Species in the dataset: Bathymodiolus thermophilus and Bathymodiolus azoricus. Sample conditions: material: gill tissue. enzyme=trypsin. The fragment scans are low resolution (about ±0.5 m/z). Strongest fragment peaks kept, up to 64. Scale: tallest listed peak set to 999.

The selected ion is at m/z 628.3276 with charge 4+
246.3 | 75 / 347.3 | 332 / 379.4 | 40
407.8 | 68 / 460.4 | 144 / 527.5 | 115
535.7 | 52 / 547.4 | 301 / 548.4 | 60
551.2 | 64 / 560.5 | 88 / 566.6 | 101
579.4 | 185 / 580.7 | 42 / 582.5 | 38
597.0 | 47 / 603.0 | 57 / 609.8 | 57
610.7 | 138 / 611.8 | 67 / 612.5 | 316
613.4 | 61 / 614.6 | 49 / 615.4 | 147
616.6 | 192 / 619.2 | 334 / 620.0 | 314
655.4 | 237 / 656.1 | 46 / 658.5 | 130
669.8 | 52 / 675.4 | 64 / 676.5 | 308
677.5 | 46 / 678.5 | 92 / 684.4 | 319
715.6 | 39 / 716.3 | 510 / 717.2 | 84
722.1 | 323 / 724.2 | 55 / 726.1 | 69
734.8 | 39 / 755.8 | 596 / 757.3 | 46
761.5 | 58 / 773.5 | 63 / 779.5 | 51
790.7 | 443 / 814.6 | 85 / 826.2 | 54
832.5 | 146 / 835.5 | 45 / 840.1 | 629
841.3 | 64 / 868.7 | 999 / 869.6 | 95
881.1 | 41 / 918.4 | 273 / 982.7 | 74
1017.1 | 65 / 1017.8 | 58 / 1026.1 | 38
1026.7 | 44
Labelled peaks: 246.3 y2 | 347.3 y3 | 460.4 y4 | 527.5 b14 3+ | 547.4 y5 | 548.4 y5 isotope | 560.5 b15 3+ | 612.5 b11 2+ | 655.4 b18 3+ | 658.5 y6-H2O | 676.5 y6 | 677.5 y6 isotope | 684.4 b19 3+ | 722.1 b20 3+ or y13 2+ | 726.1 b13 2+ | 755.8 b21 3+ | 790.7 b14 2+ | 814.6 y15-H2O 2+ or y8-H2O | 832.5 y8 | 840.1 b15 2+ | 868.7 b16 2+ | 881.1 y16 2+ | 918.4 b17 2+ | 982.7 b18 2+ | 1026.1 b19 2+
Suggested sequence: GHLVTLEDSDRINEVGVESITAR
Confidence: confident
Calculated monoisotopic mass: 2509.2772 Da; Mass error: +1.6 ppm; Share of listed intensity explained: 63%; Bonds covered: 11 of 22; Neutral mass: 2509.281 Da; Residues whose order the peaks leave open: G1-E7, D8-R11, I12-N13, A22-R23